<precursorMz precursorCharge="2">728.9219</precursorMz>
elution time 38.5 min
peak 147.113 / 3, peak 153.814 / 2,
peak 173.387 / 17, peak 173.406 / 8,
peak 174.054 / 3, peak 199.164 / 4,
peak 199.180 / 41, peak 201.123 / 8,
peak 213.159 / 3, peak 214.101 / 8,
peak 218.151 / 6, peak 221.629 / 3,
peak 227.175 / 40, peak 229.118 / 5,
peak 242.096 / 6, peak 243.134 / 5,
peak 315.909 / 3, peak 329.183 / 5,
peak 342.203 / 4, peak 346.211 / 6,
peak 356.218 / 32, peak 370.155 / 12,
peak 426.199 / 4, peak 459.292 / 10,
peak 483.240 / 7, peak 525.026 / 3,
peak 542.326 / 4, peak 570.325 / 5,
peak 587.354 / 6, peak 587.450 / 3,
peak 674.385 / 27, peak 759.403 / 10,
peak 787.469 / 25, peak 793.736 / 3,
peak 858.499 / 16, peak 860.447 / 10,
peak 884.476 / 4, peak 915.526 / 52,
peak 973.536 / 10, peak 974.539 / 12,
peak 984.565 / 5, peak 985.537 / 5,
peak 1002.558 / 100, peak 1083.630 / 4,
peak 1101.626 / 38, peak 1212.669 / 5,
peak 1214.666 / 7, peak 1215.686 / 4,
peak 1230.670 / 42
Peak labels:
y(1): 147.113
y(2): 218.151
y(3): 346.211
y(4): 459.292
y(5): 587.354
y(6): 674.385
y(7): 787.469
y(8): 858.499
y(9): 915.526
y(10): 1002.558
y(11): 1101.626
y(12): 1230.670
b(2): 227.175
b(3): 356.218
y(2)-NH3: 201.123
y(3)-NH3: 329.183
y(5)-NH3: 570.325
y(10)-NH3: 985.537
y(12)-H2O: 1212.669
a(2): 199.180
EV internal: 229.118
LE internal: 243.134
LEV internal: 342.203
Candidate peptides:
1. LLEVSGALSQLQAK (prob. 99%)
Calculated mass: 1455.8297 Da | From protein: AAA ATPase forming ring-shaped complexes (mpa, A0A0D8FXC0) | Residues: 48-61 | Protein's organism: Ferrimicrobium acidiphilum | Measured neutral mass: 1455.829 Da

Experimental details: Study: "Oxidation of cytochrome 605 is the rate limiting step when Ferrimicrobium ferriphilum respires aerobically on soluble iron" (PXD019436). The sample was prepared from Ferrimicrobium acidiphilum DSM 19497. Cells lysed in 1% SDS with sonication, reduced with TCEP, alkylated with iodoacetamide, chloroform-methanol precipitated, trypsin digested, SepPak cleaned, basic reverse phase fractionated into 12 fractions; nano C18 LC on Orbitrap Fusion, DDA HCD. Sample conditions: run type: fraction series; strain: DSM 19497; material: cells; fraction: basic reverse phase fraction 02. Protease used: trypsin. MS/MS on Orbitrap Fusion, fragmentation by HCD.